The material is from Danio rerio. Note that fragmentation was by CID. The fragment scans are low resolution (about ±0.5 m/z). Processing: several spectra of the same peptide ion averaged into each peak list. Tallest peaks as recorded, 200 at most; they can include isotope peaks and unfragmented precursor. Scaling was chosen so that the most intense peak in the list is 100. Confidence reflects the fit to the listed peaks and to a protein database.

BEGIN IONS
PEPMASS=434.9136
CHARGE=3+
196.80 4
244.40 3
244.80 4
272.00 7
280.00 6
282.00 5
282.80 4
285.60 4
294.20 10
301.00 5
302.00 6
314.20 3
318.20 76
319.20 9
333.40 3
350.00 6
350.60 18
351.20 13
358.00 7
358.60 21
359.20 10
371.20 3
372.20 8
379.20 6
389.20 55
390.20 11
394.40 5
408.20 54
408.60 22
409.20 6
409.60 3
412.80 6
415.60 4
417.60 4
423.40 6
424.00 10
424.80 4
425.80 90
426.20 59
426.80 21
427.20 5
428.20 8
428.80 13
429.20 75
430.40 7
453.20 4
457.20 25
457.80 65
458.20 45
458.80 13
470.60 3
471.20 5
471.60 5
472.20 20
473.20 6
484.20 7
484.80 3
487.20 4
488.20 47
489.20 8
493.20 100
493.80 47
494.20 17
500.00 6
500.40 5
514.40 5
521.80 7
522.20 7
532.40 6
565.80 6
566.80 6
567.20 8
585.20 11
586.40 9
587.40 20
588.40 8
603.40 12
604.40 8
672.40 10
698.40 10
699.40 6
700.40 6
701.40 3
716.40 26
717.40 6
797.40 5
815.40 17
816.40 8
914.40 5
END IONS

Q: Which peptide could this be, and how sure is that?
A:
  TAESTILVVAGNK (99%)

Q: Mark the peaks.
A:
| m/z | ion |
|---|---|
| 493.20 | b_10++ |
| 318.20 | y_3 |
| 429.20 | prec-H2O+++ |
| 457.80 | y_9++ or b_9++ |
| 389.20 | y_4 or b_4 |
| 408.20 | b_8++ |
| 488.20 | y_5 |
| 716.40 | b_7 |
| 358.60 | b_7++ |
| 587.40 | y_6 |
| 472.20 | b_5-H2O |
| 350.60 | y_7++ |
| 815.40 | b_8 |
| 603.40 | b_6 |
| 698.40 | b_7-H2O |
| 294.20 | y_6++ |
| 588.40 | y_6 13C |
| 489.20 | y_5 13C |
| 816.40 | b_8 13C |
| 473.20 | b_5-H2O 13C |
| 565.80 | y_11++ |
| 717.40 | b_7 13C |
| 699.40 | b_7-H2O 13C |